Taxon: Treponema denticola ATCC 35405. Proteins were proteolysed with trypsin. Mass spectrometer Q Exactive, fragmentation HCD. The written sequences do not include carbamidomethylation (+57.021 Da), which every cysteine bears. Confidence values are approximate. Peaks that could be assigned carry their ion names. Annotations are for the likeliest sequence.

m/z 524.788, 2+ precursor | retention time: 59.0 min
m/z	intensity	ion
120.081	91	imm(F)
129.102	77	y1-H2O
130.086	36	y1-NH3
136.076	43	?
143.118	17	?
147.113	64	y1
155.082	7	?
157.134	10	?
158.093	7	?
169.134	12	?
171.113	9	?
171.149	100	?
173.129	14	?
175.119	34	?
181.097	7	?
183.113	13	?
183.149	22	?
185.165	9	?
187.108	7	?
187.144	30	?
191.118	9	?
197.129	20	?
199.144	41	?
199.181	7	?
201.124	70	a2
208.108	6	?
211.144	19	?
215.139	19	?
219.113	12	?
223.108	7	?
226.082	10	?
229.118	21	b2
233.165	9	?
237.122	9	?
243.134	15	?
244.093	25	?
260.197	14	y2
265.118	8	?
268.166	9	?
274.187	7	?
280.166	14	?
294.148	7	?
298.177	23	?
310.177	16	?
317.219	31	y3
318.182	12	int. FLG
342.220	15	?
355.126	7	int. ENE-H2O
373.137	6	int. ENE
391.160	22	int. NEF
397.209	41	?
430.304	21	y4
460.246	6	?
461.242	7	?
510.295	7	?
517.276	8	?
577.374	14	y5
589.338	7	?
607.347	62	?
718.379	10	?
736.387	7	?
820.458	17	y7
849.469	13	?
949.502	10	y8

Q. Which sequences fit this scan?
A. VENEFLGLK
Confidence in the match: 99%
Likely interfering peptide: VVLEPLSYK, 2+, precursor 524.31. Ions: b2 (199.14), y2 (310.18), y3 (397.21), y4 (510.30), y5 (607.35), y6 (736.39), y7 (849.47)